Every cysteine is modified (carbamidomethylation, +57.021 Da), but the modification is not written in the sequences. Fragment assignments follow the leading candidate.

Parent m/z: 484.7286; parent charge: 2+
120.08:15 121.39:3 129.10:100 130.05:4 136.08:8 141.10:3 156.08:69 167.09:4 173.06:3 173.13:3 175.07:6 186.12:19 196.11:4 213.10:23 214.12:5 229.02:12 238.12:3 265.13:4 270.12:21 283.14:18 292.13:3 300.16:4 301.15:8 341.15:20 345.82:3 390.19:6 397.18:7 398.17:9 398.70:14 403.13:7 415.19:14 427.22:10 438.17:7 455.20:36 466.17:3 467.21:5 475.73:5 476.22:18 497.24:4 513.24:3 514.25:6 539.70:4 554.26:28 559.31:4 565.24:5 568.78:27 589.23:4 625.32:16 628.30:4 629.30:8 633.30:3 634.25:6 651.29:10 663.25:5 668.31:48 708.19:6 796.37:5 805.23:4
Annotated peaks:
y1	156.08
b2	173.06
int. GK	186.12
y2	213.10
y3	270.12
b3-H2O	283.14
int. GKN	300.16
b3	301.15
y4	341.15
y8-NH3 2+	390.19
b4-H2O	397.18
b4-NH3	398.17
y8 2+	398.70
b4	415.19
y9 2+	427.22
y5-NH3	438.17
y5	455.20
p-H2O 2+	475.73
p-NH3 2+	476.22
b5	514.25
y6	554.26
b6	628.30
y7-NH3	651.29
y7	668.31
First choice: DGKNVNAGGH, probability 0.99
PTMs: none; Precursor mass error: -4.7 ppm; Share of listed intensity explained: 58%; Bond coverage: 9 of 9; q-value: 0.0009; Species: Homo sapiens; Precursor neutral mass: 967.443 Da; Cleavage: one end was not made by the enzyme; Order not fixed by the main ion series: none

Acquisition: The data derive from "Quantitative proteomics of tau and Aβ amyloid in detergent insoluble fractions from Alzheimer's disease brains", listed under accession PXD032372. Sample from Homo sapiens. Sarkosyl-insoluble pellets from frontal cortex of Alzheimer's disease brains were analysed by quantitative proteomics to measure amyloid-beta and tau peptides and their modifications. All runs are from AD brains; there is no control group. Sample conditions: material: frontal cortex; clinical group: Alzheimer's disease. Proteins were cut into peptides with Lys-N. How were the spectra acquired? On Orbitrap Eclipse, using HCD.